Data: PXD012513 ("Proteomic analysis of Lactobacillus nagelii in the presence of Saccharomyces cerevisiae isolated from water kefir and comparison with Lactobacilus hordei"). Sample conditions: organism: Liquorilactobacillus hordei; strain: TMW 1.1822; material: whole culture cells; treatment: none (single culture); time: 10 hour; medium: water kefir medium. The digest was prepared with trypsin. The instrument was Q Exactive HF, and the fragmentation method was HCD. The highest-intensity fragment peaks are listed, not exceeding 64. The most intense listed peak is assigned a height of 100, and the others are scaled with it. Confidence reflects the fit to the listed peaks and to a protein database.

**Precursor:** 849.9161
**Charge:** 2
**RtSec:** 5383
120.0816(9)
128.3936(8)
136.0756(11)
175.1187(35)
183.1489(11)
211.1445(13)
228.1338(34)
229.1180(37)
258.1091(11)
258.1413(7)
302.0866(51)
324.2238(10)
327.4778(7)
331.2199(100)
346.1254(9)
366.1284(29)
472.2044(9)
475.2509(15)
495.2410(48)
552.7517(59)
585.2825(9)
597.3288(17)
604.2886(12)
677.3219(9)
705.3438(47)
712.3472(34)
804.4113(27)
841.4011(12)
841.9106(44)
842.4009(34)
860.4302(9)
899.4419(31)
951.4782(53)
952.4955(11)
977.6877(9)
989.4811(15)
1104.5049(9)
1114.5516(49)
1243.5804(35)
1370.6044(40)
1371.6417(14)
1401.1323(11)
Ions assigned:
475.2509,y4
604.2886,y5
705.3438,y6
804.4113,y7
951.4782,y8
1114.5516,y9
1243.5804,y10
1371.6417,y11
229.1180,b2
585.2825,b5
258.1413,y2-NH3
677.3219,y11-H2O++
841.4011,p-NH3++
472.2044,int. DVQE
120.0816,F immonium
136.0756,Y immonium
Leading candidate: LDVQEYFVTEAEQK
Certainty: 0.99
Close rivals: -
PTMs: none
Molecular formula: C76H115N17O27
Calculated mass: 1697.8148 Da
Error: +1.7 ppm
Bond coverage: 9 of 13
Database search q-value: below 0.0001
From protein: Polyphosphate kinase (ppk, A0A3S6QNH4)
Species: Liquorilactobacillus hordei
Stretches of unproven order: L1-D2, A11-K14